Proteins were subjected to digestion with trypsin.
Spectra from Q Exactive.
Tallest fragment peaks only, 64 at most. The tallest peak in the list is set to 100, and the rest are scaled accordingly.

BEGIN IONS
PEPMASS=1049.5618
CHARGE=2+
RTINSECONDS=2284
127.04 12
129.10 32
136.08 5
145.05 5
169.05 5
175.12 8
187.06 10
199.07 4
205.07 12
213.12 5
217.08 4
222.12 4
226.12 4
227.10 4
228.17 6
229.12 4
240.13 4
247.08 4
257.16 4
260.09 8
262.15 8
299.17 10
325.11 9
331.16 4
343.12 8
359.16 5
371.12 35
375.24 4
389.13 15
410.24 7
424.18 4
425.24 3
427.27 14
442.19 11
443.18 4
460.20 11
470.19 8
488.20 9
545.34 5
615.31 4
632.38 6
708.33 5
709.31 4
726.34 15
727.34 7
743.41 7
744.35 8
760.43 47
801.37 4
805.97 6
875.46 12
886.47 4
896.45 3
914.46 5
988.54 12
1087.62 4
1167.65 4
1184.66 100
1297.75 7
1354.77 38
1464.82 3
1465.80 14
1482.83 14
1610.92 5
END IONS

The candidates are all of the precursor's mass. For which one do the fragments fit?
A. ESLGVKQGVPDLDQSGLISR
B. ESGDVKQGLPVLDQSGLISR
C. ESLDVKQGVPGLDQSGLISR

It is B, ESGDVKQGLPVLDQSGLISR.

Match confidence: 99%
Peak assignments: 175.12 -> y1, 262.15 -> y2, 375.24 -> y3, 545.34 -> y5, 632.38 -> y6, 760.43 -> y7, 875.46 -> y8, 988.54 -> y9, 1087.62 -> y10, 1184.66 -> y11, 1297.75 -> y12, 1354.77 -> y13, 1482.83 -> y14, 1610.92 -> y15, 805.97 -> y15^2, 217.08 -> b2, 389.13 -> b4, 488.20 -> b5, 744.35 -> b7, 801.37 -> b8, 914.46 -> b9, 743.41 -> y7-NH3, 1167.65 -> y11-NH3, 1464.82 -> y14-H2O, 1465.80 -> y14-NH3, 199.07 -> b2-H2O, 371.12 -> b4-H2O, 470.19 -> b5-H2O, 726.34 -> b7-H2O, 896.45 -> b9-H2O, 460.20 -> a5, 886.47 -> a9, 228.17 -> VK internal, 229.12 -> LD internal, 257.16 -> KQ internal, 260.09 -> SGD internal, 299.17 -> QGL internal, 359.16 -> SGDV internal, 425.24 -> PVLD internal, 427.27 -> KQGL internal